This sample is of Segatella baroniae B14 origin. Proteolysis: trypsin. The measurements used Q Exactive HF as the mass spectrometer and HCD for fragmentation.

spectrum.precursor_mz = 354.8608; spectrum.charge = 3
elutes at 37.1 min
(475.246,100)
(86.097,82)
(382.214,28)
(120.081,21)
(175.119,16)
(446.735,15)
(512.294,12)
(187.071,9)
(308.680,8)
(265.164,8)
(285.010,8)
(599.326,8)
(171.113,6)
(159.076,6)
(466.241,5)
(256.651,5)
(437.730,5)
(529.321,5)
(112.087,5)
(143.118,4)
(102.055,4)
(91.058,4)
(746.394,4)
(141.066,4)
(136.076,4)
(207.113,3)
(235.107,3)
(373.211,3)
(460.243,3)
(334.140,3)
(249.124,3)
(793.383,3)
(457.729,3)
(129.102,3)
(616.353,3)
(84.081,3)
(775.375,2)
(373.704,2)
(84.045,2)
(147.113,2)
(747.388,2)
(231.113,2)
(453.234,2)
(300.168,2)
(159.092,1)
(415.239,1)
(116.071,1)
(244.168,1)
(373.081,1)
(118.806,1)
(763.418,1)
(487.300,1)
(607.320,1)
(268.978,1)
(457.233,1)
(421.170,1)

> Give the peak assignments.
y1 at 175.119; y4 at 529.321; y4^2+ at 265.164; y5 at 616.353; y5^2+ at 308.680; y6 at 763.418; y6^2+ at 382.214; y7^2+ at 446.735; y8^2+ at 475.246; b2 at 171.113; y3-17 at 415.239; y4-17 at 512.294; y4-17^2+ at 256.651; y5-17 at 599.326; y5-17^2+ at 300.168; y6-17 at 746.394; y6-18^2+ at 373.211; y6-17^2+ at 373.704; y7-18^2+ at 437.730; y8-18^2+ at 466.241; a2 at 143.118; internal GE-28 at 159.076; internal GE at 187.071; internal FS-28 at 207.113; internal FS at 235.107; internal GEF at 334.140; internal GEFS at 421.170; E-18 immonium at 84.045; L/I immonium at 86.097; E immonium at 102.055; R-17 immonium at 112.087; F immonium at 120.081

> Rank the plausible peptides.
LGEFSPTRR
P(correct): 99%

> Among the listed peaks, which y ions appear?
y1, y4, y5, y6, y7 and y8.